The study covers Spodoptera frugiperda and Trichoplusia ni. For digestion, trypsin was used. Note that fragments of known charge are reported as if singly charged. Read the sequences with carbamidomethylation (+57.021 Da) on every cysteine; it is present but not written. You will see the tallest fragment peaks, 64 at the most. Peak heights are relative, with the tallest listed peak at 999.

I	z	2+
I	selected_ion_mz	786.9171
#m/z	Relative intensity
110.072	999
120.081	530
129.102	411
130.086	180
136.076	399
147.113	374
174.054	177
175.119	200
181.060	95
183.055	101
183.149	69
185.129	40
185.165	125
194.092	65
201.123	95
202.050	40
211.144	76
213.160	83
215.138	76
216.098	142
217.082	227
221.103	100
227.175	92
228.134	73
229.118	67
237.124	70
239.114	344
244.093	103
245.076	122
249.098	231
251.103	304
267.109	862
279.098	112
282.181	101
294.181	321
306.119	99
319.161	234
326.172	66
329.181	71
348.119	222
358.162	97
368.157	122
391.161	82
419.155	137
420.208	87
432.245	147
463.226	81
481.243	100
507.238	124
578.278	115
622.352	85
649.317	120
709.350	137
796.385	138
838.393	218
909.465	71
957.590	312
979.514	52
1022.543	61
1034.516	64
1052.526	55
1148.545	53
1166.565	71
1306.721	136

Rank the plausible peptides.
HETLLDELTNIFK
Probability correct: 0.99

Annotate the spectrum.
110.072 → H immonium
120.081 → F immonium
129.102 → y1-H2O
130.086 → y1-NH3
147.113 → y1
201.123 → int. LD-CO
215.138 → int. TL
216.098 → int. TN
217.082 → int. DE-CO
227.175 → int. LL
228.134 → int. NI
229.118 → int. LD
239.114 → a2
245.076 → int. DE
249.098 → b2-H2O
267.109 → b2
294.181 → y2
329.181 → int. LTN
358.162 → int. LDE
368.157 → b3
463.226 → b4-H2O
481.243 → b4
622.352 → y5
709.350 → b6
838.393 → b7
979.514 → y8
1034.516 → b9-H2O
1052.526 → b9
1148.545 → b10-H2O
1166.565 → b10
1306.721 → y11

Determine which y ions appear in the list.
y1, y2, y5, y8 and y11.

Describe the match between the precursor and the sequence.
m/z calculated: 786.9170. Resulting error: +0.1 ppm.

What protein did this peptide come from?
AMP deaminase (LOC118275826, A0A9R0DQN1, Spodoptera frugiperda), residues 746 to 758 (not unique: other genes encoding it, 3).